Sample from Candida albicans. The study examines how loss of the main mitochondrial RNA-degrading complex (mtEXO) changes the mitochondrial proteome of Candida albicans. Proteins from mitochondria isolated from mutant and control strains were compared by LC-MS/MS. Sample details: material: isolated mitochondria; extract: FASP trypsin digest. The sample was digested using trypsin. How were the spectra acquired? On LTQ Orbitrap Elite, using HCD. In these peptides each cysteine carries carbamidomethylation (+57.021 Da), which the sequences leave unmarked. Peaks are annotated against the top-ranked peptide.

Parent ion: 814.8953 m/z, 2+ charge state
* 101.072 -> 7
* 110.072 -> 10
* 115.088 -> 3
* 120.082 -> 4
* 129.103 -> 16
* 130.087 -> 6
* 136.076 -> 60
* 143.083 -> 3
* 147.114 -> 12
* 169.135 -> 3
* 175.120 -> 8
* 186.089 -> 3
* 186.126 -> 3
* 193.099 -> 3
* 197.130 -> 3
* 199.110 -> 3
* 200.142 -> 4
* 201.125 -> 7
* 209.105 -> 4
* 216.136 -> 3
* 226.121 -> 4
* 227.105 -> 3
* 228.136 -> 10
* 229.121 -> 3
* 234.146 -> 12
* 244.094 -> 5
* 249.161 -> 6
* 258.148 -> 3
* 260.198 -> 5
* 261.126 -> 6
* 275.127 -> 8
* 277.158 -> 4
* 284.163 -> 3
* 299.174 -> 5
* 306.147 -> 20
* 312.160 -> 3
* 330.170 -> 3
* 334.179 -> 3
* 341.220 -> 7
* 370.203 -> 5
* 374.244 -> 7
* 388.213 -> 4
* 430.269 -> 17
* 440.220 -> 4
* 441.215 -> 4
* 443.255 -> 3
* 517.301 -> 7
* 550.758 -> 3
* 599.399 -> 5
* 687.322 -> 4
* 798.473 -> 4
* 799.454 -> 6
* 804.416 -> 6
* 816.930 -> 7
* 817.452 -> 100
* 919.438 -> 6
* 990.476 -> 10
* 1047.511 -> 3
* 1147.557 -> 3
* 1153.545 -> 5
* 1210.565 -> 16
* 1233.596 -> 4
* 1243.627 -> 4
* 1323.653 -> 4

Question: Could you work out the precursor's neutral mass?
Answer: 1627.776 Da. Working: subtract the proton mass 1.00728 from the m/z, then multiply by 2.

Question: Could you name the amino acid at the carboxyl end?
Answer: K (lysine).

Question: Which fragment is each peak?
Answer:
  147.114 y_1+
  234.146 y_2+
  430.269 y_4+
  517.301 y_5+
  804.416 y_8+
  919.438 y_9+
  990.476 y_10+
  1153.545 y_11+
  1210.565 y_12+
  1323.653 y_13+
  143.083 b_2+
  306.147 b_3+
  129.103 y_1-H2O+
  130.087 y_1-NH3+
  216.136 y_2-H2O+
  115.088 a_2+
  284.163 int. SPV
  334.179 int. YLG
  136.076 Y immonium

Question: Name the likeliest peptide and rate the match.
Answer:
1. AAYLGYADSEASPVSK - confident

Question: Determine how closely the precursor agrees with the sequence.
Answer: Using the theoretical m/z of 814.8938, one obtains an error of +1.9 ppm.

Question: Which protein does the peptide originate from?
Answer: Uncharacterized protein (CAALFM_C207540WA, A0A1D8PI37), residues 81 to 96.

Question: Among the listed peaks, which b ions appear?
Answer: b2 and b3.

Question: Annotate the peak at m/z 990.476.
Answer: The ion at m/z 990.476 is y_10+, corresponding to the last 10 residues (ADSEASPVSK), charge 1+.